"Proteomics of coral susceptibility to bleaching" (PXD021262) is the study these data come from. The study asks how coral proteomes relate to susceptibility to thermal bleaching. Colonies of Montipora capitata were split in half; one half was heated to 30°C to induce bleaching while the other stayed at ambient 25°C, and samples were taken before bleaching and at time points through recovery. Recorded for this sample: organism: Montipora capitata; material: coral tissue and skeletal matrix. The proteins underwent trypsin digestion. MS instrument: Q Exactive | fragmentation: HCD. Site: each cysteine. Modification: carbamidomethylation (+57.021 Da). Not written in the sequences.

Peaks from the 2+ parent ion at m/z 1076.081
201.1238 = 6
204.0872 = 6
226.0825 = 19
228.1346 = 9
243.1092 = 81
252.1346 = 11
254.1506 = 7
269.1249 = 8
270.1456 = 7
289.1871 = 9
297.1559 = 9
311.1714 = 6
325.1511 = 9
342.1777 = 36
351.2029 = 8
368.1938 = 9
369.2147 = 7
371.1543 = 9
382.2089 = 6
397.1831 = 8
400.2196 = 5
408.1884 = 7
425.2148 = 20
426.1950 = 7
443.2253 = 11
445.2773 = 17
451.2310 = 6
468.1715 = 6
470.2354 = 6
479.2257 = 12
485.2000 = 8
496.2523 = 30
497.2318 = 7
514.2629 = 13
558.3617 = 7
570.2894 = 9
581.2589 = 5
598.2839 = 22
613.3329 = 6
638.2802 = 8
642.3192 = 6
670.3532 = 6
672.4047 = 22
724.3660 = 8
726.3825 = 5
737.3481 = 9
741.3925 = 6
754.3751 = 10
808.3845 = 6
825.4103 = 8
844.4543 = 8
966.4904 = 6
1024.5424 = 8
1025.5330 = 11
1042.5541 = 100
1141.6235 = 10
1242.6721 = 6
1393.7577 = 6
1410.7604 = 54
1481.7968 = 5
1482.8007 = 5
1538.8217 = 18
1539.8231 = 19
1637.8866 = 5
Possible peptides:
#1 NQVTAVGAPATVPTGDNIGVAAK [0.99]
PTMs: none | Matched intensity: 79% | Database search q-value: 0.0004 | Precursor neutral mass: 2150.147 Da
Fragment matches: 201.12 y2-NH3+ | 226.08 b2-NH3+ | 228.13 internal QV | 243.11 b2+ | 252.13 internal PAT-H2O | 270.15 internal PAT | 289.19 y3+ | 297.16 internal GAPA | 325.15 b3-NH3+ | 342.18 b3+ | 369.21 internal PATV | 371.15 internal PTGD | 400.22 internal QVTA | 425.21 b4-H2O+ | 426.20 b4-NH3+ | 443.23 b4+ | 445.28 y5+ | 485.20 internal PTGDN | 496.25 b5-H2O+ | 497.23 b5-NH3+ | 514.26 b5+ | 558.36 y6+ | 598.28 internal PTGDNI | 613.33 b6+ | 670.35 b7+ | 672.40 y7+ | 724.37 b8-NH3+ | 741.39 b8+ | 844.45 y9+ | 1024.54 y11-H2O+ | 1025.53 y11-NH3+ | 1042.55 y11+ | 1141.62 y12+ | 1242.67 y13+ | 1410.76 y15+ | 1481.80 y16+ | 1482.80 y16+ isotope | 1538.82 y17+ | 1539.82 y17+ isotope | 1637.89 y18+